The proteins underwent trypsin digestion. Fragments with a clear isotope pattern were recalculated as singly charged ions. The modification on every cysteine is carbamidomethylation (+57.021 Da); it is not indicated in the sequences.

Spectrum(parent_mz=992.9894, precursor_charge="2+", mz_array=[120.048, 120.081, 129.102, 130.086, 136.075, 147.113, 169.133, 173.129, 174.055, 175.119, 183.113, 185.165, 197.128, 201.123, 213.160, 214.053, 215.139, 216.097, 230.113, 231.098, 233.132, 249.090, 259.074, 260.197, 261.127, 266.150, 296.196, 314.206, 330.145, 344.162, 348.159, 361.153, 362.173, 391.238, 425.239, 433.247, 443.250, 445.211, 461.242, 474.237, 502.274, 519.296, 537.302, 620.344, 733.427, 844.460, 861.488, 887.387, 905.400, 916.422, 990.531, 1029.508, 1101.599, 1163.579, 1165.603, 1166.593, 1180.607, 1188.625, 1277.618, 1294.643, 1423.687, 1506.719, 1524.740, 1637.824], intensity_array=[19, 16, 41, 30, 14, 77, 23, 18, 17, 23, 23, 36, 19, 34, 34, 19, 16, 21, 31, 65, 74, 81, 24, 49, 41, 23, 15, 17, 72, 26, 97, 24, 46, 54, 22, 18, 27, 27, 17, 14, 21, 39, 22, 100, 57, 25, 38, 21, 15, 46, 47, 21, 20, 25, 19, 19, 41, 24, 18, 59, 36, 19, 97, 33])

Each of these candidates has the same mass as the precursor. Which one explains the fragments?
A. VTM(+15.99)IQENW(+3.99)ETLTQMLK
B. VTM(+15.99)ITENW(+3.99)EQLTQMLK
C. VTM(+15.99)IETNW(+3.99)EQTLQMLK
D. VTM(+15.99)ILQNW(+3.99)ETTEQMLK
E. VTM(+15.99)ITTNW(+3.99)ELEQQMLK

Candidate B. Tally of matched b and y ions: 11 for A, 16 for B, 14 for C, 9 for D and 10 for E.

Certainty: 0.90
Fragment annotation:
* 129.102 = y1-H2O
* 130.086 = y1-NH3
* 147.113 = y1
* 173.129 = a2
* 183.113 = b2-H2O
* 197.128 = internal-IT-H2O
* 201.123 = b2
* 215.139 = internal-IT
* 230.113 = internal-TQ
* 231.098 = internal-TE
* 233.132 = internal-M(+15.99)I-CO
* 249.090 = internal-TM(+15.99)
* 260.197 = y2
* 261.127 = internal-M(+15.99)I
* 330.145 = b3-H2O
* 344.162 = internal-TM(+15.99)I-H2O
* 348.159 = b3
* 361.153 = internal-TQM
* 362.173 = internal-TM(+15.99)I
* 391.238 = y3
* 433.247 = a4
* 461.242 = b4
* 474.237 = internal-LTQM
* 502.274 = y4-NH3
* 519.296 = y4
* 620.344 = y5
* 733.427 = y6
* 844.460 = y7-NH3
* 861.488 = y7
* 990.531 = y8
* 1163.579 = y9-NH3
* 1180.607 = y9
* 1277.618 = y10-NH3
* 1294.643 = y10
* 1423.687 = y11
* 1506.719 = y12-H2O
* 1524.740 = y12
* 1637.824 = y13